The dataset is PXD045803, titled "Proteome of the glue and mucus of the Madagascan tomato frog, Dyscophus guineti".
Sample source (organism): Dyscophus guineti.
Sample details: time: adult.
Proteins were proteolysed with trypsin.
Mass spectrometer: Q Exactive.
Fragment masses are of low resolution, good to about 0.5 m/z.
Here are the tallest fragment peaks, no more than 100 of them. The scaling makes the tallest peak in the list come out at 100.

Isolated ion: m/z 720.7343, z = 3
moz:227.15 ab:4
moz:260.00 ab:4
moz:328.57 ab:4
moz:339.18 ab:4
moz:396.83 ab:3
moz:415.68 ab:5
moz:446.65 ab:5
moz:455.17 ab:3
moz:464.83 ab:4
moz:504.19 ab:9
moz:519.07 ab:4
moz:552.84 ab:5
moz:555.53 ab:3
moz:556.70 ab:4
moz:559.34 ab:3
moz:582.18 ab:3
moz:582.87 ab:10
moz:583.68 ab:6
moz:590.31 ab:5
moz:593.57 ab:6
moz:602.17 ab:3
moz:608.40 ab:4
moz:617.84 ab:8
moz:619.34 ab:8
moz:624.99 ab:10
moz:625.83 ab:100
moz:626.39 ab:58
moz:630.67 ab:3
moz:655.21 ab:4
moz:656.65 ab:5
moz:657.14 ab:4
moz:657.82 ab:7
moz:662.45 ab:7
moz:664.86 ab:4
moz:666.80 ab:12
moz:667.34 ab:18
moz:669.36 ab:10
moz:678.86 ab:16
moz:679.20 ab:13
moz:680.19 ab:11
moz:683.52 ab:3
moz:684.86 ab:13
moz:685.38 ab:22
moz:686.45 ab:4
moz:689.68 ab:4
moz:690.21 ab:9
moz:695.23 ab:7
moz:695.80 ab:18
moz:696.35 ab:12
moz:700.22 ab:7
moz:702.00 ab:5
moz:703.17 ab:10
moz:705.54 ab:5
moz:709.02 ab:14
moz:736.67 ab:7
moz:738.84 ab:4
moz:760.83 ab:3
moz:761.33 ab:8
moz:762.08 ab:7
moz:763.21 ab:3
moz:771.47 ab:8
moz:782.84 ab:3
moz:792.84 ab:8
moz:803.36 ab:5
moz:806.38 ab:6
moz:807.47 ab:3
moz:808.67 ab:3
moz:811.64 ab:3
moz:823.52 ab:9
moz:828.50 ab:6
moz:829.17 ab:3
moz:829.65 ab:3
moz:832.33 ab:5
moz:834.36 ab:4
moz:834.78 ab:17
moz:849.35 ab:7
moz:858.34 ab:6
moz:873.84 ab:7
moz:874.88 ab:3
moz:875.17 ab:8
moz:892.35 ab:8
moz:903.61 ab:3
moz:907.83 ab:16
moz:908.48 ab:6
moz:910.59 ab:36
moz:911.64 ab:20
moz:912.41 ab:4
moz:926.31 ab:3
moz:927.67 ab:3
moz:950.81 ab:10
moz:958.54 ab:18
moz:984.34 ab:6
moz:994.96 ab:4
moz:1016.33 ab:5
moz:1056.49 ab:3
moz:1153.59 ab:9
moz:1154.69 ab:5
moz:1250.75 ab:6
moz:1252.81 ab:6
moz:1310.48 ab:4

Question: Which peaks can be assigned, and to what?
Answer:
| m/z | ion |
|---|---|
| 555.53 | y5+ |
| 771.47 | y7+ |
| 828.50 | y8+ |
| 927.67 | y9+ |
| 1056.49 | y10+ |
| 1153.59 | y11+ |
| 1250.75 | y12+ |
| 625.83 | y12++ |
| 907.83 | y17++ |
| 958.54 | y18++ |
| 700.22 | b6+ |
| 910.59 | b8+ |
| 504.19 | b9++ |
| 552.84 | b10++ |
| 666.80 | b12++ |
| 695.80 | b13++ |
| 950.81 | b18++ |
| 892.35 | b8-H2O+ or b17-H2O++ |
| 911.64 | b8+ iso1 |
| 1154.69 | y11+ iso1 |

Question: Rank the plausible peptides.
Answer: DETVRVPIPPEVGSEPVVIK (confident, 99%)

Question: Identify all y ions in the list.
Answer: y5, y7, y8, y9, y10, y11, y12, y17 and y18.

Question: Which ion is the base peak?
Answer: The ion y12++ gives the peak at m/z 625.83; it corresponds to the last 12 residues (PPEVGSEPVVIK), charge 2+.